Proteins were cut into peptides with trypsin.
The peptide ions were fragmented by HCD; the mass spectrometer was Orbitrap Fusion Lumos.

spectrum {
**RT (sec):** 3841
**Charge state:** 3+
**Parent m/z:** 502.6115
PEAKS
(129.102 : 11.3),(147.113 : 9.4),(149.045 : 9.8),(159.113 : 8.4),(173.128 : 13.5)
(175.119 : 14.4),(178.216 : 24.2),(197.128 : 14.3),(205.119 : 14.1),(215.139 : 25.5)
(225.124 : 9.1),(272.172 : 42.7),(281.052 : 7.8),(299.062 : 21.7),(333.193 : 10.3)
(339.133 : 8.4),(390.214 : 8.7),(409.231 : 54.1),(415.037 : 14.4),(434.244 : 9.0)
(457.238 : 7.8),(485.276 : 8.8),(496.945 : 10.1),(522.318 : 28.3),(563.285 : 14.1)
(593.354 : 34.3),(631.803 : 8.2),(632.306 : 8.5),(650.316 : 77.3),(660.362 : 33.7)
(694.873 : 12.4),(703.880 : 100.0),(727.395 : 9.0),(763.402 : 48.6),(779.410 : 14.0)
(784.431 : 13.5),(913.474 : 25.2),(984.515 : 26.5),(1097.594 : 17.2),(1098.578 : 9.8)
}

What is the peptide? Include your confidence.
VSLRSPSGEALHPR, probability 0.99

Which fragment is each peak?
175.119 y1+, 272.172 y2+, 409.231 y3+, 205.119 y3++, 522.318 y4+, 593.354 y5+, 779.410 y7+, 390.214 y7++, 660.362 y12++, 703.880 y13++, 784.431 b8+, 913.474 b9+, 457.238 b9++, 984.515 b10+, 1097.594 b11+, 694.873 y13-H2O++, 159.113 a2+